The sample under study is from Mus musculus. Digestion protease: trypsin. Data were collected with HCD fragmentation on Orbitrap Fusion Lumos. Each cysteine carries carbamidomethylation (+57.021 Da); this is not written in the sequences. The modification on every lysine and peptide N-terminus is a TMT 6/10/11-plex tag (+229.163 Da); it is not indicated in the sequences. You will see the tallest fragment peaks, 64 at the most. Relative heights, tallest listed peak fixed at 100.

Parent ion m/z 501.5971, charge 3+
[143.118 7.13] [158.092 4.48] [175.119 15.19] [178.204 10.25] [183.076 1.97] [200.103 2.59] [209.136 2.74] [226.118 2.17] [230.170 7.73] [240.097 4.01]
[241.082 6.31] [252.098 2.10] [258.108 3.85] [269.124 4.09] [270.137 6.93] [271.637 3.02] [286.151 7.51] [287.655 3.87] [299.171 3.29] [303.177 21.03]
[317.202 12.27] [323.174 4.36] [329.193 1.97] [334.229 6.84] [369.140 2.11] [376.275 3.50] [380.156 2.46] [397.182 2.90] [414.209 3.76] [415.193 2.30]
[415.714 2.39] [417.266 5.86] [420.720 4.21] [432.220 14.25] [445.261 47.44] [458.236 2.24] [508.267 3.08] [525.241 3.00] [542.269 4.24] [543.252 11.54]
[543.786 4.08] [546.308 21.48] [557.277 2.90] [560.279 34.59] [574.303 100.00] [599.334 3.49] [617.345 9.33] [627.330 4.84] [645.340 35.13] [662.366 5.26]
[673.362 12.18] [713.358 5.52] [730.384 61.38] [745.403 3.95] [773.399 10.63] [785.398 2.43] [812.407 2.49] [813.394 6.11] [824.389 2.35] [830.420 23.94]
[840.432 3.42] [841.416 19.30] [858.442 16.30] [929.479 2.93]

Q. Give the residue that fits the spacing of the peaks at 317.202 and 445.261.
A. gap=128.059; residue=glutamine (Q); residue mass=128.059

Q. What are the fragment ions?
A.
ion	m/z
y1 +R	175.119
y2 +Q	303.177
y3 +E	432.220
y4 +Q	560.279
y5 +L	673.362
y6 +G	730.384
y7 +Q	858.442
y8 +A	929.479
b1 +S	317.202
b2 +Q	445.261
b3 +E	574.303
b4 +A	645.340
b5 +Q	773.399
b6 +G	830.420
y1-NH3	158.092
y2-NH3	286.151
y3-H2O	414.209
y3-NH3	415.193
y4-H2O	542.269
y4-NH3	543.252
y4-H2O++	271.637
y6-NH3	713.358
y7-H2O	840.432
y7-NH3	841.416
y7-H2O++	420.720
b3-NH3	557.277
b4-H2O	627.330
b6-H2O	812.407
b6-NH3	813.394
a2	417.266
a3	546.308
a4	617.345
a5	745.403
AQ internal	200.103
QE-H2O internal	240.097
QE internal	258.108
QGL internal	299.171
intact tag	230.170

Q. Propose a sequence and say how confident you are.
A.
1. SQEAQGLQEQR (99%)

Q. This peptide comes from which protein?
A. Golgin subfamily A member 2 (Golga2, Q921M4), residues 602 to 612.

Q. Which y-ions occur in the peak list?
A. y1, y2, y3, y4, y5, y6, y7 and y8.